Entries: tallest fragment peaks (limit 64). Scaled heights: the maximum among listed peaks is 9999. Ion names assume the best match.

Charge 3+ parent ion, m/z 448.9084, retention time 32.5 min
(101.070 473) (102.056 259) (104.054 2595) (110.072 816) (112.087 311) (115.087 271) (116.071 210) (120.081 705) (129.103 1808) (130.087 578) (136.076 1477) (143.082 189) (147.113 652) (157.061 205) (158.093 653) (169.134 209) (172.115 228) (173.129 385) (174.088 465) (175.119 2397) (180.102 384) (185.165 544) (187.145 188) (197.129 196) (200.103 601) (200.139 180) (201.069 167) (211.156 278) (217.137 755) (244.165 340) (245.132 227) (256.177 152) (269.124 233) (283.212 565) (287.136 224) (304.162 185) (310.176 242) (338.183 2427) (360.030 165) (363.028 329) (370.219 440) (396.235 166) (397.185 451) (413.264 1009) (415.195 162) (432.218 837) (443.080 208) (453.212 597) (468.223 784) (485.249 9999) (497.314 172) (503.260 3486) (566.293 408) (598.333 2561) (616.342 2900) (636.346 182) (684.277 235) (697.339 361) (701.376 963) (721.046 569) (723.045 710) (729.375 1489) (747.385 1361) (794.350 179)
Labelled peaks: imm(Q) (101.070), imm(E) (102.056), imm(M) (104.054), imm(R-NH3) (112.087), y1-NH3 (158.093), y1 (175.119), AQ internal (200.103), IM-CO internal (217.137), IM internal (245.132), b2 (256.177), y2-NH3 (287.136), y2 (304.162), b3 (370.219), y3-NH3 (415.195), y3 (432.218), b4-NH3 (468.223), b4 (485.249), y4 (503.260), b5 (598.333), y5 (616.342), a6 (701.376), b6 (729.375), y6 (747.385)
Putative IDs:
* RVNDIMIAQER: very strong
Mods: none
Formula: C55H97N19O18S
Calculated mass: 1343.6980 Da
Matched intensity: 63%
Bonds covered: 9 of 10
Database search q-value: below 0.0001
Protein: Tetratricopeptide repeat protein (FUT82_06530, A0A0B7GV15)
Observed mass: 1343.703 Da
Order taken from the database: R1-V2

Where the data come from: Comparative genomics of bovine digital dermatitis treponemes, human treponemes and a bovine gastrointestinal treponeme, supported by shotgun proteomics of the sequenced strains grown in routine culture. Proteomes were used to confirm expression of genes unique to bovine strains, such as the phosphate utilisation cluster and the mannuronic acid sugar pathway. Conditions of this sample: material: cell pellet. Peptides were produced with trypsin as the protease. MS instrument: Q Exactive.